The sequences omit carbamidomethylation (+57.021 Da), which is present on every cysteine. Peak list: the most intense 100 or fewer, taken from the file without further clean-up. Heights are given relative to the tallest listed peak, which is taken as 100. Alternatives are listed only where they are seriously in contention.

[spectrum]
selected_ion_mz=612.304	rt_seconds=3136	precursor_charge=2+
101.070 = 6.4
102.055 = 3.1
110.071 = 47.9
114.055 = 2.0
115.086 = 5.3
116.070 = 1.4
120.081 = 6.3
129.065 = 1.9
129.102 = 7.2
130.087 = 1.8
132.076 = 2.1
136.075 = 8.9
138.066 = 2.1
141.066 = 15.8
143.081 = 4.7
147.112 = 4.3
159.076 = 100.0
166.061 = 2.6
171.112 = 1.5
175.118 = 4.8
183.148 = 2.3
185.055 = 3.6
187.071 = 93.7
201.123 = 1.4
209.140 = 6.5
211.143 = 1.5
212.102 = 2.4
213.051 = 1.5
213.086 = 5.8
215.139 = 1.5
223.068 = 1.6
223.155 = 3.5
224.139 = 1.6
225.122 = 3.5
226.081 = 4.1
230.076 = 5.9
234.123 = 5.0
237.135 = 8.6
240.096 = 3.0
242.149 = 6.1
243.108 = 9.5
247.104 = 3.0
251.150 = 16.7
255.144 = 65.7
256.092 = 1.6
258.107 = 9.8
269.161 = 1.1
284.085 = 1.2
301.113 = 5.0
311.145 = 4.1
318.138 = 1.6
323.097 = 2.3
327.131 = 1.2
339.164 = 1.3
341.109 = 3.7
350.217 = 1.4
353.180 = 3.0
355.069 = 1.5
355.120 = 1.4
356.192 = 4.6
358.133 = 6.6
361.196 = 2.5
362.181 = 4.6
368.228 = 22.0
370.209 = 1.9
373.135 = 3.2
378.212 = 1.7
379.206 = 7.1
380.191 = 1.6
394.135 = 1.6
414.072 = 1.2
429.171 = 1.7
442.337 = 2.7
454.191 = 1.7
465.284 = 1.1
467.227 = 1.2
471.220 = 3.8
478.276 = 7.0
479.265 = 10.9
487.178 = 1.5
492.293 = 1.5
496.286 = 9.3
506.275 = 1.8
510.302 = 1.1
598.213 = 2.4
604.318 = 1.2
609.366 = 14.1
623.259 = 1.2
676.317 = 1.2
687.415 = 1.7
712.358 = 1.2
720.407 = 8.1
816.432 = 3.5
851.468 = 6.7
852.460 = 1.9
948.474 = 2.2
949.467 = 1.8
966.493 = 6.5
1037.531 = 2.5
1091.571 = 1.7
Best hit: DAADNQLQLHV, 99%
PTMs: none
Chemical formula: C51H82N16O19
Explained intensity: 75%
Backbone bonds with an ion: 8 of 10
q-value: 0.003
Precursor neutral mass: 1222.593 Da
Termini: one end was not made by the enzyme
Residues whose order the peaks leave open: D1-A2, H10-V11
Fragment assignments:
159.08 a(2)
187.07 b(2)
255.14 y(2)
110.07 imm. H
368.23 y(3)
251.15 LH internal
609.37 y(5)
479.27 y(4)-NH3
258.11 b(3)
243.11 NQ internal
496.29 y(4)
237.14 y(2)-H2O
720.41 y(6)-NH3
379.21 QLH internal
478.28 y(4)-H2O
851.47 y(7)
358.13 DNQ internal
966.49 y(8)
101.07 imm. Q
242.15 QL internal
230.08 DN internal
115.09 AA-CO internal
301.11 ADN internal
143.08 AA internal
356.19 NQL internal
471.22 DNQL internal
223.16 LH-CO internal
373.14 b(4)
240.10 b(3)-H2O
1037.53 y(9)
598.21 b(6)-NH3
948.47 y(8)-H2O
370.21 QLQ internal
429.17 ADNQ internal
492.29 LQLH internal
487.18 b(5)
355.12 b(4)-H2O
350.22 y(3)-H2O

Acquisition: Experimental condition: material: cell pellet. Digestion: trypsin. What were the spectra measured on? Q Exactive.